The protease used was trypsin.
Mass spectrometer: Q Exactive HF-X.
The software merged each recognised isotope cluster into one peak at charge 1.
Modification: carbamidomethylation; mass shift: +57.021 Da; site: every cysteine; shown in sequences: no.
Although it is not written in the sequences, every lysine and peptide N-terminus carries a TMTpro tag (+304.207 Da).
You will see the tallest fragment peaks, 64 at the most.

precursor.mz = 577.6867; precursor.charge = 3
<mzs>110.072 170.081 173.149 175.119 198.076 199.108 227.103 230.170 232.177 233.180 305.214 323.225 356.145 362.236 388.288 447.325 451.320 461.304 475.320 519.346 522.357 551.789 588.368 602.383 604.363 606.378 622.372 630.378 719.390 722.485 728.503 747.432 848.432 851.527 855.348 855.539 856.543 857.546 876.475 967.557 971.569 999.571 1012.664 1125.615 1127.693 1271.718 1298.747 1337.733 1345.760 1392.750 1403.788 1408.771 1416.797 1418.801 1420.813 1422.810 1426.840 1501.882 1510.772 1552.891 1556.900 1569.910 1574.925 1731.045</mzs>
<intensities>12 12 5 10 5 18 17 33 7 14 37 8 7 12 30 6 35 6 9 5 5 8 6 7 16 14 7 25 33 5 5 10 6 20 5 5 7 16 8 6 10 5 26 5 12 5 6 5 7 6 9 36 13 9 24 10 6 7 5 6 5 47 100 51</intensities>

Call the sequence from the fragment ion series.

The precursor sits at m/z 577.6867 with charge 3+, so the neutral mass is 1730.038 Da.

The y ions, taken from the C-terminus, build up from water plus a proton (19.018):
y1 451.320: +432.302 = K(+304.21)
y3 1012.664: +561.344 = a gap, perhaps E + K(+304.21)
y4 1127.693: +115.029 = a gap consistent with D
End of the y ladder to MH+: 603.35 = a gap, perhaps L/I + W, after taking off the terminal +304.21

Starting from a proton (1.007), the b series reads from the N-terminus:
b1 362.236: +361.229 = G with the terminal +304.21
b2 475.320: +113.084 = L/I
b3 604.363: +129.043 = E
b4 719.390: +115.027 = a gap consistent with D
b5 848.432: +129.042 = E
Interval from the last b ion to the full peptide (MH+ less H2O): 864.60 = a gap consistent with K(+304.21) + K(+304.21)

From b 848.432, y 451.320 and the neutral mass: 432.30 = K(+304.21)

What the steps support is GLE<115.027>EKK; they leave the rest open. L = Leu or Ile.

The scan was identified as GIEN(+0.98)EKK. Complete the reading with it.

115.027 Da is N(+0.98), whose residues add up to 115.027.
The peptide's calculated mass is 1730.040 Da.

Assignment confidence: 99%
Annotated peaks: 1731.045: precursor | 305.214: cleaved tag | 451.320: y1 | 719.390: b4 | 1012.664: y3 | 604.363: b3 | 1127.693: y4 | 362.236: b1 | 475.320: b2 | 848.432: b5 | 447.325: a2